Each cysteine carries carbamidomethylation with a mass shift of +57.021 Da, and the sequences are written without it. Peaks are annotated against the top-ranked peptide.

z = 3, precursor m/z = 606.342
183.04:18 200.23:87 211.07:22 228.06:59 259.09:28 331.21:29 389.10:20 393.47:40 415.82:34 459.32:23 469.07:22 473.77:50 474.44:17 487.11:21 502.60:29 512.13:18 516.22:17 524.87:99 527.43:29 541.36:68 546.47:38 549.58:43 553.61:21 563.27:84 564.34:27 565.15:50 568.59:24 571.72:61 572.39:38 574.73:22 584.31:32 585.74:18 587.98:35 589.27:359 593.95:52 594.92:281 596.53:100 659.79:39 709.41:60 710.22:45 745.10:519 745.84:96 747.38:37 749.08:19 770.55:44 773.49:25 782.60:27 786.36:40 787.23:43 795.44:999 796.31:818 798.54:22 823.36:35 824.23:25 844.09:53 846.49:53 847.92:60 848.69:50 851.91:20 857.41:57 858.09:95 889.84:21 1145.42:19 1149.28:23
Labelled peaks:
659.79 y13^2+
745.10 y15^2+
795.44 y16^2+
228.06 b2
798.54 b8
211.07 b2-17
200.23 a2
Possible sequences:
- NLTAVVQ(+0.98)ASGSSLDKVVK | 85%
Modifications: deamidation on Q7
Molecular formula: C78H137N21O28
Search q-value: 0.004
Species: Serendipita vermifera
Observed mass: 1816.004 Da
Residues the ladder does not order: N1-L2, A4-V5, V6-A8, S9-K18

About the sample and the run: Biological source: Serendipita vermifera MAFF 305830. The sample: method: 2D LC-MS/MS, LTQ Orbitrap. For digestion, trypsin was used. Fragment masses are of low resolution, good to about 0.5 m/z.